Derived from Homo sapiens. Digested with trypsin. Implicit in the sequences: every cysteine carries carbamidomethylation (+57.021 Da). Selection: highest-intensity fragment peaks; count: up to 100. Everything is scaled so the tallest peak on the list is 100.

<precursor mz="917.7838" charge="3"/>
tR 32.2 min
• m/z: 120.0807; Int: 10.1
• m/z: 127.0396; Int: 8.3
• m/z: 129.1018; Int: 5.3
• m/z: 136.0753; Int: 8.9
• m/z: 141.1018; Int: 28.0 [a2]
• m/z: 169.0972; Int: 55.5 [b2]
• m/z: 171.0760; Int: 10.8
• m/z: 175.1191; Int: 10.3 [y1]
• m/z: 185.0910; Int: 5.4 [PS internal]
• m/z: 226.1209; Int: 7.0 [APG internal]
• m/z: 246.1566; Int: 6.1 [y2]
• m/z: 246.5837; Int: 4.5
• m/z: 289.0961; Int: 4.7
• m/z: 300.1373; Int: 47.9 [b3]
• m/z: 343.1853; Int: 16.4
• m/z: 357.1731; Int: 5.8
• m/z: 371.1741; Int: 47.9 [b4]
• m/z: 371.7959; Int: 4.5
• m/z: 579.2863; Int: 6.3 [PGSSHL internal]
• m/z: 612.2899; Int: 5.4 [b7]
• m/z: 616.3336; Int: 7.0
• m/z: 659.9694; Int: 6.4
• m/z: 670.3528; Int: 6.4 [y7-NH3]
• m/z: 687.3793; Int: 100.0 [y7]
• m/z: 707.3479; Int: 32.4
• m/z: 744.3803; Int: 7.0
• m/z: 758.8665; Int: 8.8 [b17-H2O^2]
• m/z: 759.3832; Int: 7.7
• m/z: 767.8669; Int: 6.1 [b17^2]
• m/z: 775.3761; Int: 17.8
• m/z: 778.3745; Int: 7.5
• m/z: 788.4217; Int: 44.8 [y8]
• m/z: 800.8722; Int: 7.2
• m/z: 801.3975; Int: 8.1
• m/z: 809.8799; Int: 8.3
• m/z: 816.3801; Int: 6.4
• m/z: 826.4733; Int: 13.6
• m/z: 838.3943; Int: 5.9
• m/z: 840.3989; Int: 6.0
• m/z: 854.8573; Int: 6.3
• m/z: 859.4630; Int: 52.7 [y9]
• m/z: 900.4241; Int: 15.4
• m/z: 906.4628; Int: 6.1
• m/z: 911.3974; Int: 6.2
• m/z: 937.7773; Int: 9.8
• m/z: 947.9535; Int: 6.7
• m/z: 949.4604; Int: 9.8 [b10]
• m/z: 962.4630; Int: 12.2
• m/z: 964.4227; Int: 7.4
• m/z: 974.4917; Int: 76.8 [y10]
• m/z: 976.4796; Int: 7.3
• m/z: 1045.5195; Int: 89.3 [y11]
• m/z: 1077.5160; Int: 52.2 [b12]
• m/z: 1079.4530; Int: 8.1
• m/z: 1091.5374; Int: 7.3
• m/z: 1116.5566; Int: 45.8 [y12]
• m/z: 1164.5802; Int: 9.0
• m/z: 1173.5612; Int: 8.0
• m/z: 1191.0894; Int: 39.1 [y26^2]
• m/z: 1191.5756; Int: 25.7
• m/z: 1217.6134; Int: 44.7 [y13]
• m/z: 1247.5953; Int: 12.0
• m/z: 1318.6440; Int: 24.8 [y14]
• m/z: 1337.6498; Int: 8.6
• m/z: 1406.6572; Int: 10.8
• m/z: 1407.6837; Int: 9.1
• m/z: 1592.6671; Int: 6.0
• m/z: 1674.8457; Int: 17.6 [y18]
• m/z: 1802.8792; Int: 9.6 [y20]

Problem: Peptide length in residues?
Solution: 30 amino acid residues.

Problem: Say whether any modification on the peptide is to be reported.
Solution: No, nothing to report.

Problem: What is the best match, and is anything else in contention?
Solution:
1. PAMAPGSSHLGAPASTTTAADATPSGSLAR | high